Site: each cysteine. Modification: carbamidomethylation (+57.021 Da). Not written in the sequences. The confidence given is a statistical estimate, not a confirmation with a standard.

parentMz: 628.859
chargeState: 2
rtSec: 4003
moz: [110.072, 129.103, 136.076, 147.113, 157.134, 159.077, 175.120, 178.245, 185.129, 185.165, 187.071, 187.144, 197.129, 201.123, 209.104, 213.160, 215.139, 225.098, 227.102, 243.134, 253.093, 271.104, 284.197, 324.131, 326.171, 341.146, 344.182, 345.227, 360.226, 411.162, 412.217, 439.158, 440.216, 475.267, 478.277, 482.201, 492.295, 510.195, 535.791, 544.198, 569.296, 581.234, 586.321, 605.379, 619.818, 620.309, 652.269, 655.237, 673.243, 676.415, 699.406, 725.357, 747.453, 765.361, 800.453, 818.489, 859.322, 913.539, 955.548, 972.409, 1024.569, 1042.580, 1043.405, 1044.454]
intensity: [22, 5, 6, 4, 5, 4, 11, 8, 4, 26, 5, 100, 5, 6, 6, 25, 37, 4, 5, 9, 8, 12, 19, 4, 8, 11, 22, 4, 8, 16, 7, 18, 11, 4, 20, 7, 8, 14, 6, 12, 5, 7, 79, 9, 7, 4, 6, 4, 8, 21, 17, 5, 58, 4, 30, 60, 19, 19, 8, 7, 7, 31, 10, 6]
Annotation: 147.113 [y1]; 360.226 [y3]; 586.321 [y5]; 699.406 [y6]; 800.453 [y7]; 913.539 [y8]; 1042.580 [y9]; 215.139 [b2]; 344.182 [b3]; 129.103 [y1-H2O]; 569.296 [y5-NH3]; 1024.569 [y9-H2O]; 197.129 [b2-H2O]; 326.171 [b3-H2O]; 187.144 [a2]; 341.146 [PEN internal]; 440.216 [PENV internal]
Potential peptides:
#1 TIELTLPENVK (confidence 0.99)
Modifications: none
Calculated monoisotopic mass: 1255.7024 Da
Intensity explained: 42%
Bonds covered: 7 of 10
Protein: Copper amine oxidase-like protein (Moth_2343, Q2RG10)
Position in protein: 359-369
Species: Moorella thermoacetica
Neutral mass: 1255.703 Da
Residues whose order the peaks leave open: T1-I2, P7-E8, N9-V10
Likely interfering peptide: DADHAAALFGLR, 2+, precursor 628.82. Ions: 175.120 [y1]; 187.071 [b2]; 345.227 [y3]; 439.158 [b4]; 492.295 [y4]; 510.195 [b5]; 581.234 [b6]; 605.379 [y5]; 652.269 [b7]; 676.415 [y6]; 747.453 [y7]; 818.489 [y8]; 955.548 [y9]

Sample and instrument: Organism: Moorella thermoacetica ATCC 39073. Proteins were subjected to digestion with trypsin. The mass spectrometer used was Orbitrap Fusion Lumos, with HCD as the fragmentation method.